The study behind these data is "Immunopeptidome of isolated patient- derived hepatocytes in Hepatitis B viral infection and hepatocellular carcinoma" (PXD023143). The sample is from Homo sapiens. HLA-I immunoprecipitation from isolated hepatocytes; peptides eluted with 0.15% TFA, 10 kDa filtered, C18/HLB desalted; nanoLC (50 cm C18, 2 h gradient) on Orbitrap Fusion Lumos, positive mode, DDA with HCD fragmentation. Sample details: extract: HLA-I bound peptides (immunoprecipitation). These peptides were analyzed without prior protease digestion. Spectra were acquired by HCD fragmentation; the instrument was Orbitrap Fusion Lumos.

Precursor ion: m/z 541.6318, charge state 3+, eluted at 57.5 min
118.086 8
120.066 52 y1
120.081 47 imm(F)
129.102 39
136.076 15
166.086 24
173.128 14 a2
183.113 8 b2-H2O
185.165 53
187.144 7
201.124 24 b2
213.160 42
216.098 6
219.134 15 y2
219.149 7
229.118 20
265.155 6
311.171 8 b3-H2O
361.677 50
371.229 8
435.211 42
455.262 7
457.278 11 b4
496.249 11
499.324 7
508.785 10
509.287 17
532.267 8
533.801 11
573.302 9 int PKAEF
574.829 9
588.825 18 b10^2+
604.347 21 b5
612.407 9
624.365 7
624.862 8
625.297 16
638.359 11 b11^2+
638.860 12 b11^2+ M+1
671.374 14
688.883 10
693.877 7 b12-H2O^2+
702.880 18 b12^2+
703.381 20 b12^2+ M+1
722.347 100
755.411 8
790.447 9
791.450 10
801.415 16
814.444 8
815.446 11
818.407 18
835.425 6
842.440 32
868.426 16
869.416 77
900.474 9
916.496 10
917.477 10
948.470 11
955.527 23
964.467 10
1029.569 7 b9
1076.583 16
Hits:
  LSQKFPKAEFVEVT [99%]
Modified residues: none; Chemical formula: C76H119N17O22; Error: +1.2 ppm; Share of listed intensity explained: 26%; Cleavages seen: 8 of 13; Protein's organism: Bos taurus; Precursor neutral mass: 1621.874 Da; Order not shown by the fragments: L1-S2, Q3-K4, P6-E9
Apparently also in the isolation window: VIFPEGTRY, charge 2, m/z 541.29; its peaks: 213.160 is b2; 496.249 is y4; 625.297 is y5; 722.347 is y6; 869.416 is y7